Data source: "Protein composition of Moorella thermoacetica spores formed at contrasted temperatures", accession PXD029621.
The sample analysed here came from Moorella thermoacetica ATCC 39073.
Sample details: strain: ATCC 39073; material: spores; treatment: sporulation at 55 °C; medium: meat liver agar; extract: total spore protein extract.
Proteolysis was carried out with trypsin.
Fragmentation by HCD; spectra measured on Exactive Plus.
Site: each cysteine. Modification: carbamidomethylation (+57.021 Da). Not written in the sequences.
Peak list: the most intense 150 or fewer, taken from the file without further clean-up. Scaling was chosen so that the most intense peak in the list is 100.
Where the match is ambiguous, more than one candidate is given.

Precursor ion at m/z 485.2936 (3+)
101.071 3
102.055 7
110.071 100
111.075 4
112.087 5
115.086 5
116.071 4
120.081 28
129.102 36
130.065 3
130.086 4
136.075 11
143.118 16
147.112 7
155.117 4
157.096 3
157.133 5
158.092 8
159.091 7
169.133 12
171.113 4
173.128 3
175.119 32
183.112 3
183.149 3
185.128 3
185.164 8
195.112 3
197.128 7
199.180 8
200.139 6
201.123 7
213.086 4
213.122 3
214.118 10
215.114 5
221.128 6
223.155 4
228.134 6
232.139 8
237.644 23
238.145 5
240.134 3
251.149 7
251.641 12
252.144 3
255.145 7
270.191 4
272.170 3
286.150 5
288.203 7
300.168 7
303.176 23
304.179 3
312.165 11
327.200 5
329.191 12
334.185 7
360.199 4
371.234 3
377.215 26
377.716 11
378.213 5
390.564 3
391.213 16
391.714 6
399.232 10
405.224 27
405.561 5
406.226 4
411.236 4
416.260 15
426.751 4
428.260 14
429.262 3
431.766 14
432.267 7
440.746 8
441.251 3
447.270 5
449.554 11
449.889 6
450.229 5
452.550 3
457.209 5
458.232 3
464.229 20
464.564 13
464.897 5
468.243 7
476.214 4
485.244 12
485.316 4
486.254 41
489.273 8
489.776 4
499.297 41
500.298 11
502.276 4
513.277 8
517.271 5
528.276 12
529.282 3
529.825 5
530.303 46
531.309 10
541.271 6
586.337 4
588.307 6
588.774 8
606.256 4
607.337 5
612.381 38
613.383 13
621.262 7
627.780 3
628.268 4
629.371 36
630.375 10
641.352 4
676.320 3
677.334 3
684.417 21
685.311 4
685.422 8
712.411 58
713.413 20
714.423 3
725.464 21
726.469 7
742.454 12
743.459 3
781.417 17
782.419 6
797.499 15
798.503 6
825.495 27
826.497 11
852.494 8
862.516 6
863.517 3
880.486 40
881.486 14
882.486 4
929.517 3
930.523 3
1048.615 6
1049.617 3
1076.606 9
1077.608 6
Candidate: RFTPPLIVNIAGR [confident]
Monoisotopic mass: 1452.8565 Da; Cleavages seen: 10 of 12; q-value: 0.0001; Neutral mass: 1452.859 Da
Identified fragments:
112.087	R-17 immonium
120.081	F immonium
158.092	y(1)-17
175.119	y(1)
215.114	y(2)-17
232.139	y(2)
251.641	b(4)(2+)
252.144	b(4)(2+)+i
286.150	y(3)-17
300.168	b(5)(2+)
303.176	y(3)
304.179	y(3)+i
327.200	internal IVN
399.232	y(4)-17
405.224	b(3)
406.226	b(3)+i
416.260	y(4)
502.276	b(4)
513.277	y(5)-17
530.303	y(5)
531.309	y(5)+i
629.371	y(6)
630.375	y(6)+i
684.417	a(6)
685.422	a(6)+i
712.411	b(6)
713.413	b(6)+i
714.423	b(6)+2i
742.454	y(7)
743.459	y(7)+i
797.499	a(7)
798.503	a(7)+i
825.495	b(7)
826.497	b(7)+i